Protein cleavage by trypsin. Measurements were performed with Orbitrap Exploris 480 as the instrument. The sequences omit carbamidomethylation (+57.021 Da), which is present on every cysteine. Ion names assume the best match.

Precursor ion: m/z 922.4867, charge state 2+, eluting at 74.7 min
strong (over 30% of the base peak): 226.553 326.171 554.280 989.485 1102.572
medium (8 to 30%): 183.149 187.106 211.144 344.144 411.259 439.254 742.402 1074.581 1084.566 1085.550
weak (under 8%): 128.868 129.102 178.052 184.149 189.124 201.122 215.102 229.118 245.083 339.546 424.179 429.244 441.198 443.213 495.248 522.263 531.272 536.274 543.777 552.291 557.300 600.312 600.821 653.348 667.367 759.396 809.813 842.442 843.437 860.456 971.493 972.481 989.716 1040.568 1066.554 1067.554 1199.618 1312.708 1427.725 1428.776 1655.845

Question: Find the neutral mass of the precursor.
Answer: 1842.959 Da, i.e. (m/z − 1.00728) × 2.

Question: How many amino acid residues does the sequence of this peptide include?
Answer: Number of residues: 18.

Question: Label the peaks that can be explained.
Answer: 189.124 [y2+], 742.402 [y7+], 429.244 [b5+], 557.300 [b6+], 759.396 [b8+], 860.456 [b9+], 989.485 [b10+], 495.248 [b10++], 1102.572 [b11+], 1199.618 [b12+], 600.312 [b12++], 1312.708 [b13+], 1427.725 [b14+], 1655.845 [b16+], 1067.554 [y10-H2O+], 842.442 [b9-H2O+], 971.493 [b10-H2O+], 1084.566 [b11-H2O+], 1085.550 [b11-NH3+], 1074.581 [a11+], 183.149 [int IP-CO], 187.106 [int DV-CO], 201.122 [int ID-CO], 211.144 [int IP], 215.102 [int DV], 229.118 [int ID], 326.171 [int PID], 344.144 [int DID], 439.254 [int IPID], 443.213 [int DIDV], 554.280 [int PIDID], 653.348 [int PIDIDV]

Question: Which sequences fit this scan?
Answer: KASAAQTTTEIPIDIDVA, 99%

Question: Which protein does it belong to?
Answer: Ig-like domain (Group 3) (CBS1_04245, A0ABX5QRR5), residues 205 to 222.

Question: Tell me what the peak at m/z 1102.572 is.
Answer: m/z 1102.572 is labelled b11+, which refers to the first 11 residues (KASAAQTTTEI), charge 1+.